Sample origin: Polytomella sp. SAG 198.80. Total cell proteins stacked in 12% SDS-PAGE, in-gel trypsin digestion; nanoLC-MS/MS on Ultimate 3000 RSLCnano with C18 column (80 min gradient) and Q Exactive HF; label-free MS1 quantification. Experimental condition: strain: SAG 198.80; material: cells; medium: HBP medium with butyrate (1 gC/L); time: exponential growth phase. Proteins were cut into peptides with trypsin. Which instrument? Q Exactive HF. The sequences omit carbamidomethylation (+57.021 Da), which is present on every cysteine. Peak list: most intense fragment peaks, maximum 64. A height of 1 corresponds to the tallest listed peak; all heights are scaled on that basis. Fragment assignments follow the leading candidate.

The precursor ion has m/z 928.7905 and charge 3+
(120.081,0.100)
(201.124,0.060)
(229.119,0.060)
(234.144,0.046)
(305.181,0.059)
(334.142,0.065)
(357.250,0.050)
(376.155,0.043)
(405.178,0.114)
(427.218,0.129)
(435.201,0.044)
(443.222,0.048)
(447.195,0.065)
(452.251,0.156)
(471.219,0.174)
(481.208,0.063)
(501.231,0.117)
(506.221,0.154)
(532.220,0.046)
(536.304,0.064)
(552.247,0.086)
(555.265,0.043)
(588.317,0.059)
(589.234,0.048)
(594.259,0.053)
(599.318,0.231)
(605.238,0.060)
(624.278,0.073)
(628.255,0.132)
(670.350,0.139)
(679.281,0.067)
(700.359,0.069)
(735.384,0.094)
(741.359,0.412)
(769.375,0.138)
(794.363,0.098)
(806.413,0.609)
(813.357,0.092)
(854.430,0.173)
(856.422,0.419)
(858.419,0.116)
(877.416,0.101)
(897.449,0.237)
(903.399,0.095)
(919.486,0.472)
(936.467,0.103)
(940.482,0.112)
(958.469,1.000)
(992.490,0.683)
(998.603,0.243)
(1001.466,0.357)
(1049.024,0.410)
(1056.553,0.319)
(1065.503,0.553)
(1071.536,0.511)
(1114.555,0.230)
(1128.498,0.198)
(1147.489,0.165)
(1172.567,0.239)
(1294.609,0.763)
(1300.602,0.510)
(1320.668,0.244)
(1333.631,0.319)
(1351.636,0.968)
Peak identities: 588.317 = y5, 735.384 = y6, 806.413 = y7, 919.486 = y8, 1056.553 = y9, 992.490 = y18++, 1049.024 = y19++, 1300.602 = y23++, 589.234 = b5, 858.419 = b8, 1294.609 = b12, 120.081 = imm F
ID: ALDCEVIGVSIDSVFTHLAFSQTPR, carrying a sodium ion in place of a proton (+21.982 Da) at an undetermined site
Confidence in the match: toss-up